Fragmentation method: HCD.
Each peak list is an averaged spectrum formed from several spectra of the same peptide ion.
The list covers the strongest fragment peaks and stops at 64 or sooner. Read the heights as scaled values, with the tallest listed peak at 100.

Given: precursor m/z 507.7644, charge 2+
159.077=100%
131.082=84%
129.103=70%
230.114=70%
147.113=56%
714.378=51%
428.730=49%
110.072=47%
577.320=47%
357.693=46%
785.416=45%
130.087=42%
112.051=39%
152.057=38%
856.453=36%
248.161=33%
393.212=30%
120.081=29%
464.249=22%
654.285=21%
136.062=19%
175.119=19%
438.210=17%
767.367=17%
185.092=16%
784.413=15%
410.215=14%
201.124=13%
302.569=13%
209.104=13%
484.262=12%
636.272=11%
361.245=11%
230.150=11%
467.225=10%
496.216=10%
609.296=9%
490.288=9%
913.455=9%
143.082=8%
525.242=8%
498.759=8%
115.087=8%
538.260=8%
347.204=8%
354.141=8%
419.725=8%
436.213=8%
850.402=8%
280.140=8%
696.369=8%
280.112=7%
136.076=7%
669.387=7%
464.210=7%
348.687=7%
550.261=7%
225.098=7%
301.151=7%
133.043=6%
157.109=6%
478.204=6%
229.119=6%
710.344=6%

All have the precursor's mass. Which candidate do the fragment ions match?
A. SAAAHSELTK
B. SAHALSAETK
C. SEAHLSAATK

A
Matches (b and y ions) = 19 for A, 7 for B and 5 for C.

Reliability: firm
Fragment assignments: 147.11 = y1, 248.16 = y2, 361.25 = y3, 490.29 = y4, 577.32 = y5, 714.38 = y6, 357.69 = y6^2, 785.42 = y7, 393.21 = y7^2, 856.45 = y8, 428.73 = y8^2, 464.25 = y9^2, 159.08 = b2, 230.11 = b3, 301.15 = b4, 438.21 = b5, 525.24 = b6, 654.29 = b7, 767.37 = b8, 129.10 = y1-H2O, 130.09 = y1-NH3, 230.15 = y2-H2O, 696.37 = y6-H2O, 348.69 = y6-H2O^2, 419.73 = y8-H2O^2, 636.27 = b7-H2O, 850.40 = b9-H2O, 131.08 = a2, 410.22 = a5, 498.76 = prec-H2O^2, 115.09 = internal-AA-CO, 143.08 = internal-AA, 209.10 = internal-AH, 225.10 = internal-HS, 280.14 = internal-AAH, 354.14 = internal-HSE, 467.23 = internal-HSEL, 110.07 = immonium H